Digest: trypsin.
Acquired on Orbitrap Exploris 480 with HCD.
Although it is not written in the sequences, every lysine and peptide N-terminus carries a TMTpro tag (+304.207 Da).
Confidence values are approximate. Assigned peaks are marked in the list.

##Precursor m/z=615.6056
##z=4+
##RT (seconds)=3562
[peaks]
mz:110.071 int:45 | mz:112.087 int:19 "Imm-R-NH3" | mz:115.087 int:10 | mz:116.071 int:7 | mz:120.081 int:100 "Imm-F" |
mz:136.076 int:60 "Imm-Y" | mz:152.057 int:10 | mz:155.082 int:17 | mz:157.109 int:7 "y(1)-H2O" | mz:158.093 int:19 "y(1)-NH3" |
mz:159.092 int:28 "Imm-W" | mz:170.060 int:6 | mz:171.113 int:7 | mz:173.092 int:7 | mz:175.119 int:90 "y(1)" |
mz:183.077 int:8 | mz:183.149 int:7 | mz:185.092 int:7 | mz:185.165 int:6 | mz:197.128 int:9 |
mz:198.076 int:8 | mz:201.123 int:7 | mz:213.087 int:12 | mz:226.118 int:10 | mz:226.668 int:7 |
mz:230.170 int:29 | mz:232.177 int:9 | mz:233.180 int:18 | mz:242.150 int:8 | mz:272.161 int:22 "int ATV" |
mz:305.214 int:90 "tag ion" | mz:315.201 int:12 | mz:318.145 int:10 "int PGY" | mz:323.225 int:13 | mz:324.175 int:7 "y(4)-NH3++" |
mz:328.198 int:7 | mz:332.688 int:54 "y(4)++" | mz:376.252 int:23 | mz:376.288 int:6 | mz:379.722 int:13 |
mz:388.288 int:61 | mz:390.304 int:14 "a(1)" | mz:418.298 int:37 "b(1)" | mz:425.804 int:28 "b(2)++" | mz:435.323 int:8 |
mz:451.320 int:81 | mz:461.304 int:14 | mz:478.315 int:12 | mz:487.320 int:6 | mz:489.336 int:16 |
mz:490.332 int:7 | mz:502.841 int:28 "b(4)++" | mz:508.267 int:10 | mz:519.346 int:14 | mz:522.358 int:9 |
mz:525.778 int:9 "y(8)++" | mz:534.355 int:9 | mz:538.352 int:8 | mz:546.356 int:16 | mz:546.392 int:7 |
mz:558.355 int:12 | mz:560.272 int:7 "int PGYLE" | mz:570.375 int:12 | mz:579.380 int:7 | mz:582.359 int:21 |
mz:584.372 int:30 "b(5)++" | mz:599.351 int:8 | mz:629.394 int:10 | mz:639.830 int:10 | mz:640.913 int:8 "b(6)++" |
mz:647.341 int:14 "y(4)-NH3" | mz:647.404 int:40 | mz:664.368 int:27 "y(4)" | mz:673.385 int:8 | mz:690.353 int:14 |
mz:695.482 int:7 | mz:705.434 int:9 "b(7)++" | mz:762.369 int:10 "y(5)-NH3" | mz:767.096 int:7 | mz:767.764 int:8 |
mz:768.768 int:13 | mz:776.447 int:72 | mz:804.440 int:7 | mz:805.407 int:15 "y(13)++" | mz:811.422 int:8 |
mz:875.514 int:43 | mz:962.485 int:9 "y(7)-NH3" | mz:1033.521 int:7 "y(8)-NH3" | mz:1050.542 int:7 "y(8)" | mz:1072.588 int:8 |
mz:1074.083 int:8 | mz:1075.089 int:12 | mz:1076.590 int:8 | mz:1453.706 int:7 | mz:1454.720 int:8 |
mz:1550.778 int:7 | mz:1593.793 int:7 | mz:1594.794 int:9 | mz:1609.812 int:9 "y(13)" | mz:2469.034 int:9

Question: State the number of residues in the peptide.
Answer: 15 residues.

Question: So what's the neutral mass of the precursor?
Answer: Mass (neutral) 2458.393 Da, computed as (m/z − 1.00728) × 4.

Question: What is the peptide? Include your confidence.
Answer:
#1 LKPGYLEATVDWFRR: 99%

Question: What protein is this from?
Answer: Inorganic pyrophosphatase (PPA1, Q15181), residues 178 to 192.